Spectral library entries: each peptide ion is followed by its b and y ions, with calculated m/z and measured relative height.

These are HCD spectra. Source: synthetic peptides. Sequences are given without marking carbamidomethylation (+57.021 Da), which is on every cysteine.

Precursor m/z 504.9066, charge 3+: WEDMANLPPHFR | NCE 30
'175.1190': 7.2 <y1>
'230.1268': 3.1 <y3^2+>
'278.6532': 7.3 <y4^2+>
'316.1292': 5.2 <b2>
'322.1874': 5.1 <y2>
'327.1795': 32.3 <y5^2+>
'383.7216': 2.1 <y6^2+>
'431.1561': 2.9 <b3>
'459.2463': 7.3 <y3>
'476.2616': 5.8 <y8^2+>
'556.2991': 49.0 <y4>
'562.1966': 3.2 <b4>
'599.2953': 2.6 <y10^2+>
'633.2337': 3.1 <b5>
'653.3518': 100.0 <y5>
'747.2767': 4.2 <b6>
'766.4359': 8.1 <y6>
'880.4788': 8.9 <y7>
'951.5159': 8.7 <y8>

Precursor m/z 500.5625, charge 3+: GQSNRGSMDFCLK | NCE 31
'147.1128': 11.1 <y1>
'186.0873': 19.2 <b2>
'260.1969': 8.7 <y2>
'273.1194': 1.0 <b3>
'284.1516': 0.5 <y4^2+>
'341.6651': 0.5 <y5^2+>
'387.1623': 0.3 <b4>
'407.1853': 0.9 <y6^2+>
'420.2275': 8.7 <y3>
'467.1958': 0.3 <b9^2+>
'540.7300': 0.4 <b10^2+>
'543.2634': 0.5 <b5>
'557.2626': 1.9 <y9^2+>
'567.2960': 19.2 <y4>
'600.2849': 0.7 <b6>
'614.2841': 11.8 <y10^2+>
'657.8001': 100.0 <y11^2+>
'682.3229': 16.9 <y5>
'687.3169': 2.1 <b7>
'721.8294': 0.3 <y12^2+>
'813.3633': 4.7 <y6>
'818.3574': 0.4 <b8>
'900.3954': 0.8 <y7>
'933.3843': 0.4 <b9>

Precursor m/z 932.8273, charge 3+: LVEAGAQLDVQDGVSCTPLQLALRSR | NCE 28
'175.1190': 6.8 <y1>
'213.1598': 76.2 <b2>
'262.1510': 3.1 <y2>
'342.2024': 44.1 <b3>
'413.2395': 13.6 <b4>
'470.2609': 7.4 <b5>
'527.3300': 11.1 <y9^2+>
'541.2980': 11.0 <b6>
'657.8692': 5.3 <y11^2+>
'669.3566': 10.4 <b7>
'701.3852': 18.8 <y12^2+>
'779.4301': 51.6 <y14^2+>
'782.4407': 9.8 <b8>
'836.9436': 27.6 <y15^2+>
'897.4677': 9.0 <b9>
'900.9729': 42.4 <y16^2+>
'950.5071': 53.0 <y17^2+>
'1008.0206': 100.0 <y18^2+>
'1064.5626': 84.5 <y19^2+>
'1128.5919': 65.8 <y20^2+>
'1164.1105': 31.7 <y21^2+>
'1192.6212': 94.0 <y22^2+>
'1228.1398': 82.5 <y23^2+>
'1292.6610': 71.1 <y24^2+>